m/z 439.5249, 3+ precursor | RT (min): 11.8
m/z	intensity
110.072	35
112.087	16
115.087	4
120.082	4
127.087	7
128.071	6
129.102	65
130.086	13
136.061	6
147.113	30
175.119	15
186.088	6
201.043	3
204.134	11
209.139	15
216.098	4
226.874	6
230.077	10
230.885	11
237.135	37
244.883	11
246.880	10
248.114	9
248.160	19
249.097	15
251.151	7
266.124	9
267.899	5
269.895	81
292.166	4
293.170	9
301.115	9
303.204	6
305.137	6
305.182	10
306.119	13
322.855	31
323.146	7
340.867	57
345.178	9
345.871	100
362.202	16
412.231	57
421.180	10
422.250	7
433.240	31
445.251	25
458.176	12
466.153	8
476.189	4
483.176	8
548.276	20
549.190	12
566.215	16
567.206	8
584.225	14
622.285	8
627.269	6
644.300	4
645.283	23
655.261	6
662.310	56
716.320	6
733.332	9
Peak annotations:
| m/z | ion |
|---|---|
| 110.07 | imm(H) |
| 129.10 | y1-H2O |
| 130.09 | y1-NH3 |
| 147.11 | y1 |
| 248.11 | b2-H2O |
| 248.16 | y2 |
| 249.10 | b2-NH3 |
| 266.12 | b2 |
| 301.12 | int AND |
| 305.14 | b3-H2O |
| 306.12 | b3-NH3 |
| 323.15 | b3 |
| 345.18 | y3-NH3 |
| 362.20 | y3 |
| 433.24 | y4 |
| 466.15 | b4-NH3 |
| 483.18 | b4 |
| 566.22 | b5-H2O |
| 584.23 | b5 |
| 627.27 | a6 |
| 644.30 | y6-H2O |
| 645.28 | y6-NH3 |
| 655.26 | b6 |
| 662.31 | y6 |
| 716.32 | y7-NH3 |
Candidate: QHGC[Carbamidomethyl]TANDANTK [99%]
Formula: C50H81N19O21S | Theoretical neutral mass: 1315.5575 Da | Precursor error: -3.5 ppm | Explained intensity: 39% | Protein: ADP-ribosylation factor GTPase-activating protein 2 (ARFGAP2, Q8N6H7) | Organism: Homo sapiens | Precursor neutral mass: 1315.553 Da | Residues whose order the peaks leave open: Q1-H2, N7-D8

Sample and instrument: Derived from Homo sapiens. Experimental condition: material: cell line; strain: JHOS2. The sample was digested using trypsin. Which fragmentation method? HCD.